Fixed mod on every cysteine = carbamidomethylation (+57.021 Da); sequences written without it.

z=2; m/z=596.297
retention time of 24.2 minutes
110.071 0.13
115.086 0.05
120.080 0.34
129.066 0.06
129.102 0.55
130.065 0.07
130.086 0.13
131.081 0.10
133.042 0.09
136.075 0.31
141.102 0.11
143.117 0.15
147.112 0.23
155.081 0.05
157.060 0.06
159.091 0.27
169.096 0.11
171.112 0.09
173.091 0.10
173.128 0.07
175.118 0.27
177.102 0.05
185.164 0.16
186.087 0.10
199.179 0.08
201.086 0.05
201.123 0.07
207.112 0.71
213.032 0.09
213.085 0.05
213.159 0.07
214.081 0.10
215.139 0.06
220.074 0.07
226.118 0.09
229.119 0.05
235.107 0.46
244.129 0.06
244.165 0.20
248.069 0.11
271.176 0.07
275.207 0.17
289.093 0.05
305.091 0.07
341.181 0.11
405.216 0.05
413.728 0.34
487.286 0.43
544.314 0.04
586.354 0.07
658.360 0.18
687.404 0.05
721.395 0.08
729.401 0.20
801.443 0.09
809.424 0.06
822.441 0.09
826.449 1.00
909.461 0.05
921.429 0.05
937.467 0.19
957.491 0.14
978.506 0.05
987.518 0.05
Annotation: 175.118 y1+; 544.314 y4+; 658.360 y5+; 729.401 y6+; 826.449 y7+; 413.728 y7++; 957.491 y8+; 235.107 b2+; 271.176 y2-NH3+; 809.424 y7-NH3+; 405.216 y7-NH3++; 207.112 a2+; 141.102 internal PA-CO; 169.096 internal PA; 186.087 internal AN; 120.080 imm F
Peptide call: SFMPANQQIR [secure]
Modifications: none; Matched intensity: 43%; Bond coverage: 6 of 9; Order taken from the database: S1-F2, Q7-I9

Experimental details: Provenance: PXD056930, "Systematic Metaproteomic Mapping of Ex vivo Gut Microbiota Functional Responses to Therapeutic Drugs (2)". The sample: organism: human gut metagenome; material: feces (ex vivo cultured gut microbiota). The proteins were cleaved with trypsin. The instrument in this experiment was Orbitrap Exploris 480; ions were fragmented by HCD.